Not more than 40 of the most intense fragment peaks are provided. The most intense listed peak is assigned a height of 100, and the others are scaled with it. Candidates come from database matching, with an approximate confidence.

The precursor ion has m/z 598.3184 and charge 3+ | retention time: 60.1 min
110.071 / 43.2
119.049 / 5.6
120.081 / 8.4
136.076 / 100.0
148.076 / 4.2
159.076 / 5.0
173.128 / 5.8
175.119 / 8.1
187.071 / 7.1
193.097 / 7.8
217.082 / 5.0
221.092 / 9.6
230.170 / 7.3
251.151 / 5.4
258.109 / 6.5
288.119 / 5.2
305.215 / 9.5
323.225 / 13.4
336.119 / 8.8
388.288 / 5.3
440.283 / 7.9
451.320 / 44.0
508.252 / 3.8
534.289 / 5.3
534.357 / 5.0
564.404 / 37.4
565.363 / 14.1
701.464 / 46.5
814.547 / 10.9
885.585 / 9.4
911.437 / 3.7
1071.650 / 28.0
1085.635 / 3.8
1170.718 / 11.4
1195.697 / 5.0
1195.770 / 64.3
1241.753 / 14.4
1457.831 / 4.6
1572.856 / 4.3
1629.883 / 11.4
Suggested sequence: YGDSEAVGEALHLK(tmtpro) 99%
Mods: a TMTpro tag on K14
Monoisotopic mass: 1791.9328 Da
Precursor error: +0.3 ppm
Bonds covered: 11 of 13
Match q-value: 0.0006
Source protein: Splicing factor, arginine/serine-rich 14 (Predicted) (Sugp2, A6KA71)
Precursor neutral mass: 1791.933 Da
Order not shown by the fragments: S4-E5, G8-E9
Peak identities: 110.071 -> imm. H, 136.076 -> imm. Y, 159.076 -> internal GE-CO, 187.071 -> internal GE, 193.097 -> a2, 217.082 -> internal SE, 221.092 -> b2, 251.151 -> internal LH, 258.109 -> internal GEA, 288.119 -> internal SEA, 305.215 -> whole tag, 336.119 -> b3, 451.320 -> y1, 564.404 -> y2, 701.464 -> y3, 814.547 -> y4, 885.585 -> y5, 1071.650 -> y7, 1170.718 -> y8, 1241.753 -> y9, 1457.831 -> y11, 1572.856 -> y12, 1629.883 -> y13

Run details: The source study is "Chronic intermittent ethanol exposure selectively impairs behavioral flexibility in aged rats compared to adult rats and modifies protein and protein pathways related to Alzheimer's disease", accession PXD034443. The biological source of the sample is Rattus norvegicus. Sample conditions: material: hippocampus; time: young adult (8 weeks old at start); tmt mix: ethanol gavage and water gavage rats; fraction: 12. Digestion was done with trypsin. Instrument: Q Exactive HF.